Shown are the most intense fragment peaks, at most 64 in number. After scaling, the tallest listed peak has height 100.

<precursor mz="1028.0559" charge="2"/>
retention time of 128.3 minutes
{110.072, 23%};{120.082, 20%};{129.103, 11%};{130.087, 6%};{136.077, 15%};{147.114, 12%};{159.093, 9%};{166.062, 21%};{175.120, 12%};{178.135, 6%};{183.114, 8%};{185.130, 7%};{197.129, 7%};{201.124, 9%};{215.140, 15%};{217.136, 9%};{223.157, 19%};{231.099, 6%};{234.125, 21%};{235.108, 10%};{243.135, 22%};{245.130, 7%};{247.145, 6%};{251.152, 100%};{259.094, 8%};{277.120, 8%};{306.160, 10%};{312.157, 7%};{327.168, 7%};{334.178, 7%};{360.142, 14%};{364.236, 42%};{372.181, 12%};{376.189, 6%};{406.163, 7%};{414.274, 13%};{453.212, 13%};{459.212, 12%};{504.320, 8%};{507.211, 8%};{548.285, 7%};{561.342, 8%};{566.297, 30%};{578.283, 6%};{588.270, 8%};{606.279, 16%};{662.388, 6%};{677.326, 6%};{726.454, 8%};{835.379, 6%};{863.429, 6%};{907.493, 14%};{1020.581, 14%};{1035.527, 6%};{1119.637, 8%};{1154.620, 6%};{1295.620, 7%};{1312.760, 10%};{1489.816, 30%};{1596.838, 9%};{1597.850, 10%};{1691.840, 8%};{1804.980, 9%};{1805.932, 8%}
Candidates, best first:
  LHLSDPSWVLGSTTGPFIK [confident]
Mods: none
Explained intensity: 52%
Source protein: PhoD-like phosphatase domain-containing protein (CAALFM_C504950CA, A0A1D8PP33)
Residues: 345-363
Organism: Candida albicans
What each peak is:
  147.114 y1
  504.320 y4
  561.342 y5
  662.388 y6
  907.493 y9
  1020.581 y10
  1119.637 y11
  1489.816 y14
  251.152 b2
  364.236 b3
  566.297 b5
  1035.527 b9
  129.103 y1-18
  130.087 y1-17
  548.285 b5-18
  223.157 a2
  183.114 int. LS-18
  201.124 int. LS
  217.136 int. PF-28
  245.130 int. PF
  453.212 int. HLSD
  110.072 imm H
  120.082 imm F
  159.093 imm W

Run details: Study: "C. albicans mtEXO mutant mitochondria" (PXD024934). The material is from Candida albicans. Recorded for this sample: material: isolated mitochondria; extract: FASP trypsin digest. Protease for the digest: trypsin. MS instrument: LTQ Orbitrap Elite | fragmentation: HCD.